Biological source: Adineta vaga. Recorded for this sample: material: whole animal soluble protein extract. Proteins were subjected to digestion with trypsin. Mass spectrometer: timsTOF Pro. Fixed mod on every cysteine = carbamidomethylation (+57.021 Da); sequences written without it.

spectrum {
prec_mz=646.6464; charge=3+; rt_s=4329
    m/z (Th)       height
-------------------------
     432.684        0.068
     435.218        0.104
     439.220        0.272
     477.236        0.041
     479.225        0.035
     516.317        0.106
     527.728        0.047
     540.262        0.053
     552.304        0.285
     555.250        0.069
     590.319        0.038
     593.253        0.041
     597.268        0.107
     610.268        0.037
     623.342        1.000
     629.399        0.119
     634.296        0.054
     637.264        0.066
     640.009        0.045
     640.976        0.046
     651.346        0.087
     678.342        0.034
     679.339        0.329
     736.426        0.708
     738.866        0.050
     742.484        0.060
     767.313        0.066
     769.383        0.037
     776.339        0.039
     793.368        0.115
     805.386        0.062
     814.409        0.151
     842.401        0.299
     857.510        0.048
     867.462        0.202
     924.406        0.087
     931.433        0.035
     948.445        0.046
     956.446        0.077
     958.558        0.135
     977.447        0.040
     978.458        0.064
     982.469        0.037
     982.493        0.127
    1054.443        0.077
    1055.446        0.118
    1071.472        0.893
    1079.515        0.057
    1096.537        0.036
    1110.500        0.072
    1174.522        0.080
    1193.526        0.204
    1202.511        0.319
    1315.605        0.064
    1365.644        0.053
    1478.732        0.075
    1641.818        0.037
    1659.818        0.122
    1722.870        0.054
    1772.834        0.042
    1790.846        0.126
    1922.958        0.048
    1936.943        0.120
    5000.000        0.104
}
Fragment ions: {"435.218": "b3", "439.220": "y3", "477.236": "internal AIYE", "527.728": "b8-NH3++", "540.262": "y9-NH3++", "552.304": "y4", "593.253": "b9-NH3++", "623.342": "y5", "637.264": "internal PFYND", "640.976": "parent-NH3+++", "651.346": "a5", "679.339": "b5", "736.426": "y6", "814.409": "a6", "842.401": "b6", "867.462": "y7", "956.446": "b7", "982.493": "y8", "1054.443": "b8-NH3", "1071.472": "b8", "1079.515": "y9-NH3", "1096.537": "y9", "1174.522": "a9", "1202.511": "b9", "1315.605": "b10", "1641.818": "y13-H2O", "1659.818": "y13"}
Candidate: FMRPFYNDMIAIYEK, probability 99%
Modifications: none
Molecular formula: C91H132N20O23S2
Calculated monoisotopic mass: 1936.9216 Da
Intensity explained: 68%
Precursor neutral mass: 1936.917 Da
Order not fixed by the main ion series: F1-M2, P4-F5, Y13-K15